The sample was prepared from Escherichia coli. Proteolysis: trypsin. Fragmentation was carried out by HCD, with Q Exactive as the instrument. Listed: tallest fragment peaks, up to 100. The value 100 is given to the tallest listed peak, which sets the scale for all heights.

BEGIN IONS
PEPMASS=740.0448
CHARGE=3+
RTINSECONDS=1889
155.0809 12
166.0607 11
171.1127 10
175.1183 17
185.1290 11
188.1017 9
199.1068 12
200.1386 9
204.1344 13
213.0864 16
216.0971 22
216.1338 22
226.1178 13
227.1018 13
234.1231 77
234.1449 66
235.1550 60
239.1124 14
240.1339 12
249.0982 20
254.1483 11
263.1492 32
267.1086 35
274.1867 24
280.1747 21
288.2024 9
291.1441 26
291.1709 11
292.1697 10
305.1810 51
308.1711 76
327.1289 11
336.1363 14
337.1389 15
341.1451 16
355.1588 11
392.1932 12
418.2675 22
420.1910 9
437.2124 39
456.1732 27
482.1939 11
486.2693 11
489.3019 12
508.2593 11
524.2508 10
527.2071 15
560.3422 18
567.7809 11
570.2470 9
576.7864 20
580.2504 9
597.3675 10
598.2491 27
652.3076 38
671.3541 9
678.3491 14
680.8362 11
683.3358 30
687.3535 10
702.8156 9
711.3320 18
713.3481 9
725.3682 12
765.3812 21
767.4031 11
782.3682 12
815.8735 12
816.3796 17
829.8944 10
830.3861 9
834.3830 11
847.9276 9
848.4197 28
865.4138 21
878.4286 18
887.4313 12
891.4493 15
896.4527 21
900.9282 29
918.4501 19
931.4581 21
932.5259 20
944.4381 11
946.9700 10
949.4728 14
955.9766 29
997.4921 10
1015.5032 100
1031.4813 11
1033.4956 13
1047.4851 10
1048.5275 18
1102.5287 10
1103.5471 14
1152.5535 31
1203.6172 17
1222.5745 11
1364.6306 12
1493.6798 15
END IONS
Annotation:
y2	234.14
y3	305.18
y4	418.27
y5	489.30
y6	560.34
y9	918.45
y10	1015.50
y10^2	508.26
y11	1152.55
y11^2	576.79
y17^2	847.93
y18^2	891.45
y19^2	955.98
y20^3	683.34
b1	171.11
b2	308.17
b3	437.21
b4	524.25
b6	652.31
b7	765.38
b11	1203.62
b15^2	829.89
b16^2	865.41
b17^2	900.93
y2-18	216.13
y10-18	997.49
y11-18^2	567.78
y19-18^2	946.97
b8-18	848.42
b9-18	949.47
b10-18	1048.53
a2	280.17
AL internal	185.13
PE-28 internal	199.11
SGA internal	216.10
PE internal	227.10
HE-28 internal	239.11
HE-18 internal	249.10
HE internal	267.11
PEN internal	341.15
PEND internal	456.17
PENDA internal	527.21
PENDAA internal	598.25
Peptide: (cam)-LHESGALTTVHPENDAAIASK [0.80]; or LH(cam)ESGALTTVHPENDAAIASK [0.05]
Localization is not certain.
From protein: D-phenylhydantoinase (hyuA, Q8XD79) | Residues: 172-192 | Taxon: Escherichia coli